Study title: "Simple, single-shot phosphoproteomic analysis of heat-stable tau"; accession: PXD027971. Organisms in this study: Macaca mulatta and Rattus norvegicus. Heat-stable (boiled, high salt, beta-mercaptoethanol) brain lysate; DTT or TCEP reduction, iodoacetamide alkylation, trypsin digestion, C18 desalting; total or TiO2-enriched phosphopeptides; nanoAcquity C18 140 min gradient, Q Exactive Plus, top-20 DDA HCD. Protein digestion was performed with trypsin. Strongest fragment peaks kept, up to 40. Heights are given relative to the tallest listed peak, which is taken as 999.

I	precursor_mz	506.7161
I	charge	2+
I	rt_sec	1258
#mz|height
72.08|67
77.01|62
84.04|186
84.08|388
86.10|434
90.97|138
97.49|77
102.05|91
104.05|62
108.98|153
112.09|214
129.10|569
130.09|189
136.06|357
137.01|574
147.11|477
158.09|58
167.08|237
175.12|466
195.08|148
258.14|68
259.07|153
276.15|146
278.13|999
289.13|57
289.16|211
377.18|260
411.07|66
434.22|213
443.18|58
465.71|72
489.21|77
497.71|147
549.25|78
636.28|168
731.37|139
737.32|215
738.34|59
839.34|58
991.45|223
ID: QM(+15.99)TSDSAEK (firm)
Modifications: oxidation on M2
Formula: C38H65N11O19S
Monoisotopic mass: 1011.4179 Da
Precursor mass error: -0.2 ppm
Explained intensity: 37%
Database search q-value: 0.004
Protein: Brain enriched myelin associated protein 1 (EGK_02280, G7N4H9)
Location: 480-488
Observed mass: 1011.418 Da
Order not shown by the fragments: Q1-M2, S6-A7
Fragment ions:
84.04 → Imm-E-H2O
84.08 → Imm-K-NH3
102.05 → Imm-E
104.05 → Imm-M
129.10 → y1-H2O
130.09 → y1-NH3
147.11 → y1
258.14 → y2-H2O
259.07 → b2-NH3
276.15 → y2
434.22 → y4
497.71 → precursor-H2O++
549.25 → y5
636.28 → y6
737.32 → y7